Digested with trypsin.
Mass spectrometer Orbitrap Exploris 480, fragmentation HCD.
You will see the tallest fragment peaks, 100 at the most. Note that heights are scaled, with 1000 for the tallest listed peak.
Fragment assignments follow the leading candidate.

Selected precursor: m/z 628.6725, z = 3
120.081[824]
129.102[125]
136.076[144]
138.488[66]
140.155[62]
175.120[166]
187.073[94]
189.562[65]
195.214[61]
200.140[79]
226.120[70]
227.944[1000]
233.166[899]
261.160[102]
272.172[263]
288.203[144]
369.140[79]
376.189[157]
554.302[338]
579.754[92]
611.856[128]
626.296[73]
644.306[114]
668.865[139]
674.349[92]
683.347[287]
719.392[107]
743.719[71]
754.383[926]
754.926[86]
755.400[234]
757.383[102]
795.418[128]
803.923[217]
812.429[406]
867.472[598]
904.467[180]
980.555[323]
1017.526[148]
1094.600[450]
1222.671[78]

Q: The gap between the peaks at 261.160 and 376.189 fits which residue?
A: The gap is 115.029, which matches aspartate (D), residue mass 115.027.

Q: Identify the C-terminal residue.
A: Residue: arginine (R).

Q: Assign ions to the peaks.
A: y1 +R 175.120, y2 +I 288.203, y4 +HE 554.302, y5 +E 683.347, y6 +A 754.383, y7 +I 867.472, y8 +I 980.555, y9 +N 1094.600, y10 +K 1222.671, y10^2+ 611.856, y11^2+ +N 668.865, y12^2+ +T 719.392, y13^2+ +A 754.926, y14^2+ +D 812.429, b2 +FI 261.160, b3 +D 376.189, b8 904.467, b9 +I 1017.526, y14-NH3^2+ 803.923, b6-H2O 644.306, a2 233.166, int(DA) 187.073, F immonium 120.081

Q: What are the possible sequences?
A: FIDATNKNIIAEHEIR
Assignment confidence: almost certain
Lower-ranked matches: nothing close

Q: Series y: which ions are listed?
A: y1, y2, y4, y5, y6, y7, y8, y9, y10, y11, y12, y13 and y14.